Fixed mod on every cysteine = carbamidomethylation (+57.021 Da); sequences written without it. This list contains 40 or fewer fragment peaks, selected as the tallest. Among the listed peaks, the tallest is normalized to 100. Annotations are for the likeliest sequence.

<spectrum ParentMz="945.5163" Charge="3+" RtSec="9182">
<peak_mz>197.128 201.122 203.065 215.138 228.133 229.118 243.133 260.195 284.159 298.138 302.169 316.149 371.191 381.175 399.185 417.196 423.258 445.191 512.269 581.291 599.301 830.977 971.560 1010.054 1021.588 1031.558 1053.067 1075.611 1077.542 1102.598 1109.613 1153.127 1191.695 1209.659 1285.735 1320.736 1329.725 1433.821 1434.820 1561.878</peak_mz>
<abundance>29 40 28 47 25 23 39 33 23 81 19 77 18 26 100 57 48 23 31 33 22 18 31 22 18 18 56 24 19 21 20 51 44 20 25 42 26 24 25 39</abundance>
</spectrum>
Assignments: {"y_2": 260.195, "y_3": 423.258, "y_8": 1021.588, "y_10": 1191.695, "y_11": 1320.736, "y_12": 1433.821, "y_13": 1561.878, "y_14^2+": 830.977, "y_18^2+": 1053.067, "y_19^2+": 1109.613, "y_20^2+": 1153.127, "y_21^2+": 1209.659, "b_2": 203.065, "b_3": 316.149, "b_4": 417.196, "b_3-H2O": 298.138, "b_4-H2O": 399.185, "b_5-H2O": 512.269, "b_6-H2O": 599.301, "internal LT-H2O": 197.128, "internal SL": 201.122, "internal LT": 215.138, "internal VQ": 228.133, "internal DL": 229.118, "internal LE": 243.133, "internal SLT-H2O": 284.159, "internal SLT": 302.169, "internal QIE": 371.191, "internal SDLE": 445.191, "y_12 isotope": 1434.820}
Sequence: DSLTLSISDLEVQIEGLKEELVYLK (99%)
PTMs: none; Elemental formula: C127H212N28O44; Theoretical neutral mass: 2833.5212 Da; Precursor error: +2.1 ppm; Intensity explained: 82%; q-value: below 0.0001; Source protein: Keratin 99 (LOC115581206, A0A671TU92); Protein's organism: Sparus aurata; Neutral mass: 2833.527 Da; Order taken from the database: D1-S2, S8-E11, G16-L17, K18-V22, L24-K25

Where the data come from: Organism of origin: Sparus aurata. Sample details: material: skin mucus; treatment: hypoxia. The proteins underwent trypsin digestion. Recorded on Q Exactive.